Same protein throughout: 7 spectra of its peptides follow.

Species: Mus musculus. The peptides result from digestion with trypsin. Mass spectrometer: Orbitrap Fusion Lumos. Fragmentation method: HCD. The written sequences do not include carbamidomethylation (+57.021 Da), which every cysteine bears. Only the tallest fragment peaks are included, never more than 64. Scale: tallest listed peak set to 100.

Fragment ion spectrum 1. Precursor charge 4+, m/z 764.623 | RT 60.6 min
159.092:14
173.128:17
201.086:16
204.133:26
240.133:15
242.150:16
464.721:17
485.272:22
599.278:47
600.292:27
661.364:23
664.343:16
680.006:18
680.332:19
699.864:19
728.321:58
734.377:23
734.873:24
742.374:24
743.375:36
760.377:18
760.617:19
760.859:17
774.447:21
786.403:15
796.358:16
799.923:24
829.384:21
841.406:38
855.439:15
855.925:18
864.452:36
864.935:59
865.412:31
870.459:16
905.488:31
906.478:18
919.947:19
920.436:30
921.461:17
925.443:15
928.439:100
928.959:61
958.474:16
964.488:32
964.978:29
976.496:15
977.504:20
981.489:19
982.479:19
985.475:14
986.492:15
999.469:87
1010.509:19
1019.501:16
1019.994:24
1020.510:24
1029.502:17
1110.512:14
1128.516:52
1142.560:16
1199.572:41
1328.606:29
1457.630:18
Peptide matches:
#1 KQIDQEKSELQASLEEAEASLEHEEGK (0.99)
Assigned peaks: internal EA (201.086), y2 (204.133), b2-NH3 (240.133), internal QI (242.150), y8^2 (464.721), b4 (485.272), y5 (599.278), y11^2 (600.292), b11^2 (664.343), b12^2 (699.864), y6 (728.321), b13-H2O^2 (734.377), b13-NH3^2 (734.873), b6 (742.374), b13^2 (743.375), p-NH3^4 (760.377), b14^2 (799.923), y15^2 (829.384), y7 (841.406), b15-H2O^2 (855.439), b15-NH3^2 (855.925), b15^2 (864.452), b23^3 (865.412), b7 (870.459), b16-H2O^2 (919.947), b16-NH3^2 (920.436), y8 (928.439), b16^2 (928.959), b17^2 (964.488), y18^2 (985.475), y9 (999.469), b18-H2O^2 (1019.994), b18-NH3^2 (1020.510), y10-H2O (1110.512), y10 (1128.516), y11 (1199.572), y12 (1328.606), y13 (1457.630)

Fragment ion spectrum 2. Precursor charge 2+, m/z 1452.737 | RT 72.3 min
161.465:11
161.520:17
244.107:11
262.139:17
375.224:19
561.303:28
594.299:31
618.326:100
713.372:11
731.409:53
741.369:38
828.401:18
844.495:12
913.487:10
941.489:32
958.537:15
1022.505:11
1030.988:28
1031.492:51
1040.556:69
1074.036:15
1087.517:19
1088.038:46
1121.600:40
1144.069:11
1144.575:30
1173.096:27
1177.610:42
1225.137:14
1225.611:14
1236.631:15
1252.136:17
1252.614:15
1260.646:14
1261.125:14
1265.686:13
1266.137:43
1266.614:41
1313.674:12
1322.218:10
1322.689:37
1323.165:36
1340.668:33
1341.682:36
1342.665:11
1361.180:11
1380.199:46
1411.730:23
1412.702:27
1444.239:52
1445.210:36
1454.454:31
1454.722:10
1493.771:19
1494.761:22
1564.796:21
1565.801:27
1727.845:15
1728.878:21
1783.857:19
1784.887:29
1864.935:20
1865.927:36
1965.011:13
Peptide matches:
#1 GKAEAHFSLVHYAGTVDYNIIGWLDK (0.99)
Assigned peaks: internal GW (244.107), y2 (262.139), y3 (375.224), y4 (561.303), b6 (594.299), y5 (618.326), a7 (713.372), y6 (731.409), b7 (741.369), b8 (828.401), y7 (844.495), a9 (913.487), b9 (941.489), y8 (958.537), b19^2 (1030.988), b19^2 M+1 (1031.492), b10 (1040.556), y19-NH3^2 (1074.036), y9 (1121.600), b21^2 (1144.069), b11 (1177.610), y10 (1236.631), b24-NH3^2 (1313.674), b12-H2O (1322.689), b12 (1340.668), b12 M+1 (1341.682), b13 (1411.730), p-NH3^2 (1444.239), y13 (1493.771), y14 (1564.796), y14 M+1 (1565.801), y15 (1727.845), b17 (1783.857), y16 (1864.935), y16 M+1 (1865.927)

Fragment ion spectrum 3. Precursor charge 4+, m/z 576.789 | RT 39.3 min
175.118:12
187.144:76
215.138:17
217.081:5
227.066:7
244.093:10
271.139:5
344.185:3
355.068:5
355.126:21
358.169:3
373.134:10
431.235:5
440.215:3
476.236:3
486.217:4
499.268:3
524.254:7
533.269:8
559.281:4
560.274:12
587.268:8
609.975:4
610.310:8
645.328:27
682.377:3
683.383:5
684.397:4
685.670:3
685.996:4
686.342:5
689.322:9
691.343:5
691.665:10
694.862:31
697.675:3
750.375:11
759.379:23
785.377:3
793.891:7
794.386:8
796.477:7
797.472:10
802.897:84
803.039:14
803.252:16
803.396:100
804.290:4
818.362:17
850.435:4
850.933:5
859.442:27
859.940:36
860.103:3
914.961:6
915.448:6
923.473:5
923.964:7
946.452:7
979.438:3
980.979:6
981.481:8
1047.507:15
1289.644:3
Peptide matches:
#1 TLEDQLSEVK(gg)TKEEEQQR (0.99)
Assigned peaks: y1 (175.118), a2 (187.144), b2 (215.138), internal SE (217.081), internal DQ (244.093), b3 (344.185), internal EDQ-H2O (355.126), internal EDQ (373.134), y3 (431.235), internal LEDQ (486.217), y8^2 (524.254), y4 (560.274), b5 (587.268), y9^2 (645.328), y10-NH3^2 (686.342), y5 (689.322), y10^2 (694.862), y11-H2O^2 (750.375), y11^2 (759.379), y12-H2O^2 (793.891), y12-NH3^2 (794.386), y12^2 (802.897), y12^2 M+1 (803.396), y6 (818.362), y13-H2O^2 (850.435), y13-NH3^2 (850.933), y13^2 (859.442), y13^2 M+1 (859.940), y14-NH3^2 (914.961), y14^2 (923.473), y7 (946.452), y15^2 (980.979), y15^2 M+1 (981.481), y8 (1047.507), y9 (1289.644)

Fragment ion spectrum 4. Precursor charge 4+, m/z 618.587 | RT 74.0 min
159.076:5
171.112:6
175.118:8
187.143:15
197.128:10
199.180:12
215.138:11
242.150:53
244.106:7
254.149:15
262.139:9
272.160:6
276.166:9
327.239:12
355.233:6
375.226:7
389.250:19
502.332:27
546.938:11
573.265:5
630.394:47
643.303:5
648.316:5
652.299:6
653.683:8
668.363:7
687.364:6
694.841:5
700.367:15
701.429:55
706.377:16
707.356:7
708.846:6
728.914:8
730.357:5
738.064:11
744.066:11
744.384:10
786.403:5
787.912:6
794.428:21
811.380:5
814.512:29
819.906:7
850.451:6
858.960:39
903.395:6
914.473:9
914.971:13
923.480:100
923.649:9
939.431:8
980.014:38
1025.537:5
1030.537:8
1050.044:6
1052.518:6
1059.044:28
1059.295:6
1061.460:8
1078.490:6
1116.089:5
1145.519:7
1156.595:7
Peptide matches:
#1 AGLLGTLEEMRDEK(gg)LAQLITR (0.99)
Assigned peaks: internal GT (159.076), internal GL (171.112), y1 (175.118), internal TL-CO (187.143), internal TL-H2O (197.128), internal TL (215.138), b3 (242.150), internal LGT-H2O (254.149), internal LGT (272.160), y2 (276.166), a4 (327.239), b4 (355.233), y3 (389.250), y4 (502.332), y5 (630.394), y15^3 (653.683), y16^3 (687.364), y6 (701.429), y17^3 (706.377), y11^2 (728.914), y18^3 (744.066), y12^2 (794.428), y7 (814.512), y13-NH3^2 (850.451), y13^2 (858.960), y14-H2O^2 (914.473), y14-NH3^2 (914.971), y14^2 (923.480), y15^2 (980.014), y16^2 (1030.537), y17-H2O^2 (1050.044), y17^2 (1059.044)

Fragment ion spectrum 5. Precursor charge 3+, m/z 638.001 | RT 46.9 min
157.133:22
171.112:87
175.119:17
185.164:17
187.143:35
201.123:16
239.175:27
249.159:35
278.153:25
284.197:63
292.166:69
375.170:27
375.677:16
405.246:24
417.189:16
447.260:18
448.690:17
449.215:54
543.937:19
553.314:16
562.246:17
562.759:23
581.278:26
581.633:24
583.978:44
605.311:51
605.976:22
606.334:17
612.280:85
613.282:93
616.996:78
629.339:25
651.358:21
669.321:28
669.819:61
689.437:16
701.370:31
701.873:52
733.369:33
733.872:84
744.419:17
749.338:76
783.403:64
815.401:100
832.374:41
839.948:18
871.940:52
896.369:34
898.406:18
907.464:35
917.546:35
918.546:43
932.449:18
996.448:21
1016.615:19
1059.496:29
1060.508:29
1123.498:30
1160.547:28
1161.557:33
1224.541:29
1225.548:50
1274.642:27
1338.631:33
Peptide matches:
#1 VAIYKLTGAVM(ox)HYGNMK (0.99)
Assigned peaks: b2 (171.112), y2 (278.153), b3 (284.197), y6^2 (375.170), internal IYK (405.246), b4 (447.260), y7^2 (448.690), y4 (449.215), y10^2 (562.246), y5 (612.280), y12^2 (669.321), y13-CH4SO^2 (701.370), y13-CH4SO^2 M+1 (701.873), y13^2 (733.369), y6 (749.338), y7-CH4SO (832.374), y7 (896.369), b9 (917.546), b10 (1016.615), y10-CH4SO (1059.496), y10-CH4SO M+1 (1060.508), y10 (1123.498), y11-CH4SO (1160.547), y11-CH4SO M+1 (1161.557), y11 (1224.541)

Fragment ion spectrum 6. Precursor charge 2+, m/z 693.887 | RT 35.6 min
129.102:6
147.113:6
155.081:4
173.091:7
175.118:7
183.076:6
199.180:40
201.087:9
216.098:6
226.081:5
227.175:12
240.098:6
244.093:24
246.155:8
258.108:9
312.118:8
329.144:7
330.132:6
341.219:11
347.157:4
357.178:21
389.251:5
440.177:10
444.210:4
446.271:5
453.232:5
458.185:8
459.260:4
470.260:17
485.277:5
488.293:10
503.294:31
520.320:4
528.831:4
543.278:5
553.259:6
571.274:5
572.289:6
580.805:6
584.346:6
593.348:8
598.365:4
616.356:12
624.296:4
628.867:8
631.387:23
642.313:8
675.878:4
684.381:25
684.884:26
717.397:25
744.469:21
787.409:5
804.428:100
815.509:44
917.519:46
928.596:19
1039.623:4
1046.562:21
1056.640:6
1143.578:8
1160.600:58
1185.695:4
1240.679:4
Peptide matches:
#1 LINELSTQK(gg)AR (0.99)
Assigned peaks: y1 (175.118), a2 (199.180), internal NE-CO (216.098), internal NE-H2O (226.081), b2 (227.175), internal NE (244.093), y2 (246.155), b3 (341.219), internal INE (357.178), internal NELS (444.210), b4-NH3 (453.232), y7^2 (459.260), b4 (470.260), y3 (488.293), y9-NH3^2 (572.289), y9^2 (580.805), y4 (616.356), p-H2O^2 (684.884), y5 (717.397), y6-NH3 (787.409), y6 (804.428), y7 (917.519), y8 (1046.562), y9-NH3 (1143.578), y9 (1160.600)

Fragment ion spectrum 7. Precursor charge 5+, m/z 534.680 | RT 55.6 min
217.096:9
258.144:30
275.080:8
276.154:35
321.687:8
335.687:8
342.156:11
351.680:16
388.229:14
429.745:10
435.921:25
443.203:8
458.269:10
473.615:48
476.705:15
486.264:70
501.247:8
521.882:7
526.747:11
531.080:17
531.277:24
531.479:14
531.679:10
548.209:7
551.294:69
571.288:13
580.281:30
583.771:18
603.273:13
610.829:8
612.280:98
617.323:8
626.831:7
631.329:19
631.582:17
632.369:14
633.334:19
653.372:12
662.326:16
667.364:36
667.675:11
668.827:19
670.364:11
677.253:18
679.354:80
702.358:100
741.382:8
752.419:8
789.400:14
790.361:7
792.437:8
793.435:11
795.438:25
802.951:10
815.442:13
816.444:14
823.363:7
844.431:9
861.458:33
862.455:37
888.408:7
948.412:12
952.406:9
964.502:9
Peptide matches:
#1 FGHTKVFFKAGLLGTLEEM(ox)RDEK (0.99)
Assigned peaks: y2-H2O (258.144), y2 (276.154), b6^2 (335.687), b3 (342.156), b4 (443.203), y7^2 (476.705), p-CH4SO^5 (521.882), p-H2O^5 (531.080), p-NH3^5 (531.277), p-NH3^5 M+1 (531.479), p-NH3^5 M+2 (531.679), internal EM(ox)RD (548.209), b5 (571.288), y10-CH4SO^2 (580.281), y9^2 (583.771), y10-H2O^2 (603.273), b11^2 (610.829), y10^2 (612.280), b12^2 (667.364), y11^2 (668.827), b6 (670.364), b14^2 (752.419), y14^2 (789.400), b15^2 (802.951), y6 (823.363), y15-H2O^2 (844.431), y7-CH4SO (888.408), y7 (952.406), b8 (964.502)

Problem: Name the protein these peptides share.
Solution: Myosin-4 (Myh4, Q5SX39).